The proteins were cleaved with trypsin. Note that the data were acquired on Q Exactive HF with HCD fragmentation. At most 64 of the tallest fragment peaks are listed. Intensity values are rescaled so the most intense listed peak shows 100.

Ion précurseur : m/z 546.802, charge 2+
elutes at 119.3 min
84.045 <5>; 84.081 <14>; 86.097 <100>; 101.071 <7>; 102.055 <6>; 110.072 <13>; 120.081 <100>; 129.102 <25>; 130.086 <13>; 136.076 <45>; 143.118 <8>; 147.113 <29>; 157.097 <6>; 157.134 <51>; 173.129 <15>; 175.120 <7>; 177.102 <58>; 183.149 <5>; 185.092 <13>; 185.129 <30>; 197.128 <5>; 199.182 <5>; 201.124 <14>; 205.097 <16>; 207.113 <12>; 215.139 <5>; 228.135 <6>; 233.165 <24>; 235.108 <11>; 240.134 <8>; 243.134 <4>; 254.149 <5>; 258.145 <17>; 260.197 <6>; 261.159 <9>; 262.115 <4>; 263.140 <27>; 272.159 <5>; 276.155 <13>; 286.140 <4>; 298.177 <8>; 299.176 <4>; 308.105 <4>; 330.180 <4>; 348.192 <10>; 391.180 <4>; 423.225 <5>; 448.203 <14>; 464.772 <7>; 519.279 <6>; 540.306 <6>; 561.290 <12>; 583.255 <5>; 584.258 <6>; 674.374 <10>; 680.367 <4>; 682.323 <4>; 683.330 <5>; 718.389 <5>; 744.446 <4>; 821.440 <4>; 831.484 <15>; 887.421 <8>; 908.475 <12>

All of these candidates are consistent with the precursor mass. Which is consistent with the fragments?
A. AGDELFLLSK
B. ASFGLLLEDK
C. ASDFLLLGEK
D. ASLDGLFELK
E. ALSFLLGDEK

E, which is ALSFLLGDEK. For the b and y ions, the match counts are 1 for A, 2 for B, 2 for C, 4 for D and 10 for E.

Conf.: almost certain, 99%
Matched peaks: imm. F 120.081, imm. L/I 86.097, a2 157.134, b2 185.129, y1 147.113, y1-18 129.102, internal FL-28 233.165, y2-18 258.145, internal LS-28 173.129, y4 448.203, imm. K-17 84.081, internal LS 201.124, y2 276.155, y1-17 130.086, y8 908.475, y5 561.290, internal SF-28 207.113, internal SF 235.108, internal LSF 348.192, y6 674.374, internal FL 261.159, imm. E 102.055, imm. E-18 84.045, b3 272.159, b3-18 254.149, y7 821.440, internal LSF-18 330.180, y3 391.180, internal LGD 286.140